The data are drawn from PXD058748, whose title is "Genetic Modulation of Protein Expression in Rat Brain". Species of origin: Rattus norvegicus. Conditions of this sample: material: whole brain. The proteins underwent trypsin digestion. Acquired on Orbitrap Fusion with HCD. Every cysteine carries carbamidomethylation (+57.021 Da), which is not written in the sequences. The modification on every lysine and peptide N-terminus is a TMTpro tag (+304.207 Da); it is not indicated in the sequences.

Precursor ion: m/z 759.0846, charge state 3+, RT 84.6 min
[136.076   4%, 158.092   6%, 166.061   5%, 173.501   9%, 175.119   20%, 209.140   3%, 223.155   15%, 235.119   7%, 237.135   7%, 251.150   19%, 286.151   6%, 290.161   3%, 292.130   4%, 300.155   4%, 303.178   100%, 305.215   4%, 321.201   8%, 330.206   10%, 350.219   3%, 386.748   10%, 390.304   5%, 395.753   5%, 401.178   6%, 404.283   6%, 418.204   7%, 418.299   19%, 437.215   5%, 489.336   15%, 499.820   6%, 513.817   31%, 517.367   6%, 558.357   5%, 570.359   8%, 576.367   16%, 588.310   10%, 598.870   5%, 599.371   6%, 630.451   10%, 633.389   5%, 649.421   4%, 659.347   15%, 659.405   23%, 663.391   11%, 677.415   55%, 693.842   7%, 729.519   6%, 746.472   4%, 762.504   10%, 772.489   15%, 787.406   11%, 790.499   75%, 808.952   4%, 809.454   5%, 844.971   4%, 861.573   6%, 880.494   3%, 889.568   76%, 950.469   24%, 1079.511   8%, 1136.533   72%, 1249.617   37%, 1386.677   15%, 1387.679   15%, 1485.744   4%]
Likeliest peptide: LASTLVHLGEYQAAVDGAR
Estimated confidence: 99%
Modifications: only the fixed ones; Theoretical neutral mass: 2274.2293 Da; Precursor mass error: +1.2 ppm; Intensity explained: 89%; Bonds covered: 16 of 18
Marked peaks: imm(Y) 136.076, y1-NH3 158.092, y1 175.119, internal VH-CO 209.140, internal HL-CO 223.155, internal VH 237.135, internal HL 251.150, y3-NH3 286.151, internal YQ 292.130, internal LGE 300.155, y3 303.178, tag ion 305.215, internal LVH 350.219, a1 390.304, y4-NH3 401.178, y4 418.204, b1 418.299, internal HLGE 437.215, b2 489.336, b7++ 513.817, b3-H2O 558.357, b8++ 570.359, b3 576.367, y6 588.310, b9++ 598.870, b9++ isotope 599.371, a4 649.421, y7 659.347, b4-H2O 659.405, b10++ 663.391, b4 677.415, y13++ 693.842, a5 762.504, b5-H2O 772.489, y8 787.406, b5 790.499, b12++ 808.952, b12++ isotope 809.454, a6 861.573, b6 889.568, y9 950.469, y10 1079.511, y11 1136.533, y12 1249.617, y13 1386.677, y13 isotope 1387.679, y14 1485.744